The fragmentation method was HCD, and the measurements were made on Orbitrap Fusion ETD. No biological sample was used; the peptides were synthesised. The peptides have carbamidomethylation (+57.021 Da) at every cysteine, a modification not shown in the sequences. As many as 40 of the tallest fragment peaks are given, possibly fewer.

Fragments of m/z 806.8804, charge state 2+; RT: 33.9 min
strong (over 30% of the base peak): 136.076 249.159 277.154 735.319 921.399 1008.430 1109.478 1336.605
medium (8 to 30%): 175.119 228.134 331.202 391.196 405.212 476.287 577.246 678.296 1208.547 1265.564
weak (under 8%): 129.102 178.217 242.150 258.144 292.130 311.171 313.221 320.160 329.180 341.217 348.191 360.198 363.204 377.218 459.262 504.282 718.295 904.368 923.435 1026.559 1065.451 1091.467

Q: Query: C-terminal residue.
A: Arginine, i.e. R.

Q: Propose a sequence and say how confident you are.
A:
- YLAGVTSWGTGCGQR (secure)

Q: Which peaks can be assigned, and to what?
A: 175.119 y1; 360.198 y3; 577.246 y5; 678.296 y6; 735.319 y7; 921.399 y8; 1008.430 y9; 1109.478 y10; 1208.547 y11; 1265.564 y12; 1336.605 y13; 277.154 b2; 348.191 b3; 405.212 b4; 504.282 b5; 718.295 y7-17; 904.368 y8-17; 1091.467 y10-18; 249.159 a2; 377.218 a4; 476.287 a5; 228.134 internal AGV; 242.150 internal LAG; 258.144 internal GVT; 329.180 internal AGVT; 341.217 internal LAGV; 136.076 imm(Y)

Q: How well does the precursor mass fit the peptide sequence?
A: Error in ppm: -0.1 (calculated m/z 806.8805).

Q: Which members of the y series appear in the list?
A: y1, y3, y5, y6, y7, y8, y9, y10, y11, y12 and y13.

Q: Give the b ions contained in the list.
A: b2, b3, b4 and b5.